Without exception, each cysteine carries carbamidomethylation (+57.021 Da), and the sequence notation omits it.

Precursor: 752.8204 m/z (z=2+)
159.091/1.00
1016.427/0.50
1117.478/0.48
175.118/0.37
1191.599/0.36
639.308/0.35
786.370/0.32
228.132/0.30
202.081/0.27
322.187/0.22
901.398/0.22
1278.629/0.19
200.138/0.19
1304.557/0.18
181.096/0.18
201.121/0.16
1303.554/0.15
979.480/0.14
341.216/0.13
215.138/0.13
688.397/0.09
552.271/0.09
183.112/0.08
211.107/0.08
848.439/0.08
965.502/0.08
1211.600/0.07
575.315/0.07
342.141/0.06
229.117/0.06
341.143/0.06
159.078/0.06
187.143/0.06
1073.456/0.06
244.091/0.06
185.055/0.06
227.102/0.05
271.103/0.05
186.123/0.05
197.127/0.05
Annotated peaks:
175.118	y1 +R
322.187	y2 +F
552.271	y4 +TE
639.308	y5 +S
786.370	y6 +F
901.398	y7 +D
1016.427	y8 +D
1117.478	y9 +T
1303.554	y10 +W
202.081	b2 +SN
185.055	b2-NH3
159.091	W immonium
1304.557	y10 iso1
Top candidate: SNWTDDFSTEFR
Estimated confidence: 99%
Other contenders: none in contention
Mods: none | Molecular formula: C66H89N17O24 | Monoisotopic mass: 1503.6266 Da | Matched intensity: 58% | Backbone bonds with an ion: 9 of 11 | Observed mass: 1503.626 Da | Stretches of unproven order: S1-N2, T9-E10

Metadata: Peptides were generated by digestion with trypsin. Note that the instrument was Q Exactive.